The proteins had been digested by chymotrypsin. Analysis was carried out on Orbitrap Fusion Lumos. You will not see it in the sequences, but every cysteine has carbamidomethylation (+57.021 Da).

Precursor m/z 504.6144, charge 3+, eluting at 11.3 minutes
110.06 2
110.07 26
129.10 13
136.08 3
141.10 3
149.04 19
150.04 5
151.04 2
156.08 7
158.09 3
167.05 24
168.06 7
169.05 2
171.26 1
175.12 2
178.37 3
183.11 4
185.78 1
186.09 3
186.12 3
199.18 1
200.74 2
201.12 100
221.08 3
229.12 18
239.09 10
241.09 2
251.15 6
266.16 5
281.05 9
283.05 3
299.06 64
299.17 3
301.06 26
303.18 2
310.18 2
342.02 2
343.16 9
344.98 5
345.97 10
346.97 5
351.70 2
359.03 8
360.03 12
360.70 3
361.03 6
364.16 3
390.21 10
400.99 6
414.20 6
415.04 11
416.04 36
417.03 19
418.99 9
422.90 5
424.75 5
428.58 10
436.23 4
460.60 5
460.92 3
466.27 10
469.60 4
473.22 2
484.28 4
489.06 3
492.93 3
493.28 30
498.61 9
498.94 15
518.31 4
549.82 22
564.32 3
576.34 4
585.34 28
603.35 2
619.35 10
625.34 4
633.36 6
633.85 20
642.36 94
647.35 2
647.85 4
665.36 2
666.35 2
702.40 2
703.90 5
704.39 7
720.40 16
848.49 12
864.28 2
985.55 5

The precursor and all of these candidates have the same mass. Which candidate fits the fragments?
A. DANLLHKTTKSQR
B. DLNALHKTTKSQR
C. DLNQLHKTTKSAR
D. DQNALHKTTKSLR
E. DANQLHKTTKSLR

Answer: B
The number of matched b and y ions is 14 for A, 18 for B, 6 for C, 1 for D and 1 for E.

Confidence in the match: 99%
Fragment assignments: imm H at 110.07 | y(1)-NH3+ at 158.09 | y(1)+ at 175.12 | int NA at 186.09 | a(2)+ at 201.12 | b(2)+ at 229.12 | int LH at 251.15 | int HK at 266.16 | int LNA at 299.17 | y(2)+ at 303.18 | y(5)++ at 310.18 | b(3)+ at 343.16 | y(6)-H2O++ at 351.70 | y(6)++ at 360.70 | y(3)+ at 390.21 | b(4)+ at 414.20 | y(7)++ at 424.75 | y(11)+++ at 428.58 | int NALH at 436.23 | y(12)+++ at 466.27 | y(8)-H2O++ at 484.28 | y(8)++ at 493.28 | parent-H2O+++ at 498.61 | parent-NH3+++ at 498.94 | y(4)+ at 518.31 | y(9)++ at 549.82 | y(10)-H2O++ at 576.34 | y(10)++ at 585.34 | y(5)+ at 619.35 | y(11)-H2O++ at 633.36 | y(11)-NH3++ at 633.85 | y(11)++ at 642.36 | y(6)-H2O+ at 702.40 | y(6)+ at 720.40 | y(7)+ at 848.49 | y(8)+ at 985.55